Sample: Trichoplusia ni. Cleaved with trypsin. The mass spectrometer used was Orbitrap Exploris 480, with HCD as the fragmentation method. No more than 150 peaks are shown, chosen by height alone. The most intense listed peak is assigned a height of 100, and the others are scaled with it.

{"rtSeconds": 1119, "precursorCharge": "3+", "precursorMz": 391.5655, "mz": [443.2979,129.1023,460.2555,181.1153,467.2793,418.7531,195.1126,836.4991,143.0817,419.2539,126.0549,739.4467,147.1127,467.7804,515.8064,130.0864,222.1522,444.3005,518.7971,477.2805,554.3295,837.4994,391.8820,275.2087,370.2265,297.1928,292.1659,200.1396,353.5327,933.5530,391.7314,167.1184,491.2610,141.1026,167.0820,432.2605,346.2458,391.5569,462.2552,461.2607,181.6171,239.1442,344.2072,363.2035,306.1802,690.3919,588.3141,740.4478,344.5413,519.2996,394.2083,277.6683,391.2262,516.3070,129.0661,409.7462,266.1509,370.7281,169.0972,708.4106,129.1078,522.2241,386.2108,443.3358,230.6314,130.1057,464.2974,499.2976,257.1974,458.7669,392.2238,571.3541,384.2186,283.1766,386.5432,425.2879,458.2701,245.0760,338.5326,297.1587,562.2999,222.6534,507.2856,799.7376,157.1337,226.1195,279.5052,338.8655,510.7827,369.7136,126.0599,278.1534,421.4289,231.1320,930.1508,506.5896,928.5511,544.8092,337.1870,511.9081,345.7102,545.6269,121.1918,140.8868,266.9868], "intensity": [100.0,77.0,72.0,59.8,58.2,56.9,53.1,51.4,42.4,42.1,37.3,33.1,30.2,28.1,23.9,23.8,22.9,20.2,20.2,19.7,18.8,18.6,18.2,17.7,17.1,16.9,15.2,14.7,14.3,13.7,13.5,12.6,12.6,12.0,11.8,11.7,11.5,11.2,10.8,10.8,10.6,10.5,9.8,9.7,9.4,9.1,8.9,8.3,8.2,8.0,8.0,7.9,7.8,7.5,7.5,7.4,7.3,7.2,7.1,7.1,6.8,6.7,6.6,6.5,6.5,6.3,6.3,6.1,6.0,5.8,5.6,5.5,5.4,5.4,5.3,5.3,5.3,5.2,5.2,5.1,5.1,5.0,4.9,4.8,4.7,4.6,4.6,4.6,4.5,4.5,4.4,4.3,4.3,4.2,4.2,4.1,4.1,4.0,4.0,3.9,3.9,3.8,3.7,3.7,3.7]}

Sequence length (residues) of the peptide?
The peptide is 12 residues long.

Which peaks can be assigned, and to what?
147.1127 -> y1; 275.2087 -> y2; 346.2458 -> y3; 443.2979 -> y4; 222.1522 -> y4 2+; 571.3541 -> y5; 739.4467 -> y7; 370.2265 -> y7 2+; 836.4991 -> y8; 418.7531 -> y8 2+; 933.5530 -> y9; 467.2793 -> y9 2+; 515.8064 -> y10 2+; 344.2072 -> y10 3+; 143.0817 -> b2; 337.1870 -> b4; 129.1023 -> y1-H2O; 130.0864 -> y1-NH3; 257.1974 -> y2-H2O; 425.2879 -> y4-H2O; 554.3295 -> y5-NH3; 277.6683 -> y5-NH3 2+; 458.7669 -> y9-NH3 2+; 141.1026 -> internal AP-CO; 167.1184 -> internal PP-CO; 169.0972 -> internal AP; 195.1126 -> internal PP; 200.1396 -> internal AK; 226.1195 -> internal QP; 266.1509 -> internal APP; 292.1659 -> internal PPP; 297.1928 -> internal PAK; 363.2035 -> internal APPP; 394.2083 -> internal PPAQ; 460.2555 -> internal PPPPA; 491.2610 -> internal PPPAQ; 562.2999 -> internal PPAQPA; 588.3141 -> internal PPPPAQ; 130.1057 -> y1-H2O isotope; 222.6534 -> y4 2+ isotope; 344.5413 -> y10 3+ isotope; 370.7281 -> y7 2+ isotope; 419.2539 -> y8 2+ isotope; 444.3005 -> y4 isotope; 461.2607 -> internal PPPPA isotope; 467.7804 -> y9 2+ isotope; 516.3070 -> y10 2+ isotope; 740.4478 -> y7 isotope; 837.4994 -> y8 isotope

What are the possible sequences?
AAPPPPAQPAKK, confident, 99%